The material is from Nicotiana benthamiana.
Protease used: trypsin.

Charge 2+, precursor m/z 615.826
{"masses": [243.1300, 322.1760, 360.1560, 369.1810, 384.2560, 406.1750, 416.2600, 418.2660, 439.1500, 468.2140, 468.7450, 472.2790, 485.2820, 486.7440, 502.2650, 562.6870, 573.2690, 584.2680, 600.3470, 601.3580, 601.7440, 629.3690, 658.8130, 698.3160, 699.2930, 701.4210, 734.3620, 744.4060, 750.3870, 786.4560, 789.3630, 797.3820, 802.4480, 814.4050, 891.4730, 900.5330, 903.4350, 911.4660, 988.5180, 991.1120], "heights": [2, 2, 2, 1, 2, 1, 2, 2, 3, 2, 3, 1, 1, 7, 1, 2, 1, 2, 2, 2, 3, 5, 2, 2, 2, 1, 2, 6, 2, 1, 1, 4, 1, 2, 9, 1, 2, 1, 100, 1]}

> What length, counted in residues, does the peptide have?
10 residues.

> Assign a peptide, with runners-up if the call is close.
1. ELPFDNVIQR (prob. 99%)

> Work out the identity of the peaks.
416.2600: y_3+
629.3690: y_5+
744.4060: y_6+
891.4730: y_7+
988.5180: y_8+
243.1300: b_2+
322.1760: b_3-H2O+
584.2680: b_5-H2O+
698.3160: b_6-H2O+
699.2930: b_6-NH3+
797.3820: b_7-H2O+
911.4660: b_8-NH3+
360.1560: int(PFD)
573.2690: int(PFDNV)

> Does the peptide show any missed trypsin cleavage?
It has none.

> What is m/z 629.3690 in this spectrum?
m/z 629.3690 corresponds to y_5+, i.e. the last 5 residues (NVIQR), charge 1+.